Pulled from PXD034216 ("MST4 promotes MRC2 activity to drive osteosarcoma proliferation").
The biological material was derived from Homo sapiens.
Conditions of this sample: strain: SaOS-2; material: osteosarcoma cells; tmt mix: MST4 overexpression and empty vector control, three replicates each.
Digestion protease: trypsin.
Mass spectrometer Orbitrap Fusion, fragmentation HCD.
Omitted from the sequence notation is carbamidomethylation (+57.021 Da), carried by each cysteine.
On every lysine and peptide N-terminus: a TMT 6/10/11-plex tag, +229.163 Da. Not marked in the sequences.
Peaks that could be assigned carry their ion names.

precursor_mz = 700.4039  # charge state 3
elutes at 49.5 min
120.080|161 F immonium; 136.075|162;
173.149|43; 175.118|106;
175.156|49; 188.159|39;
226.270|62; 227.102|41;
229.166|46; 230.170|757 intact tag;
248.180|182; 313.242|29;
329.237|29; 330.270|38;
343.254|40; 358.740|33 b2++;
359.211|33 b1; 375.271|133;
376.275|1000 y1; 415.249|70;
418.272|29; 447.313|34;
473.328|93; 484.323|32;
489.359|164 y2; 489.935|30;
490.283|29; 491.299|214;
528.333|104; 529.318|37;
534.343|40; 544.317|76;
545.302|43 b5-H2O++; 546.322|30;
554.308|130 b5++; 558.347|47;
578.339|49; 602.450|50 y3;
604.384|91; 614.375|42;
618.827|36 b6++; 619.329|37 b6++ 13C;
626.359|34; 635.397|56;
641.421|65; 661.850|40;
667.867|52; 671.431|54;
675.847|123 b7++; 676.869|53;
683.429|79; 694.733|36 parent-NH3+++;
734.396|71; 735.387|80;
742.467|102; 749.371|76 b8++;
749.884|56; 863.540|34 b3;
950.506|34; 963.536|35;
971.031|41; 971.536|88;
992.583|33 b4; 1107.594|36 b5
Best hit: EKFEDENFILK, 99%
Modified residues: only the fixed ones
Formula: C89[13C]12H158N17[15N]3O27
Theoretical neutral mass: 2098.1919 Da
Precursor mass error: -1.0 ppm
Matched intensity: 48%
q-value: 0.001
Organism: Homo sapiens
Measured neutral mass: 2098.190 Da
Residues the ladder does not order: none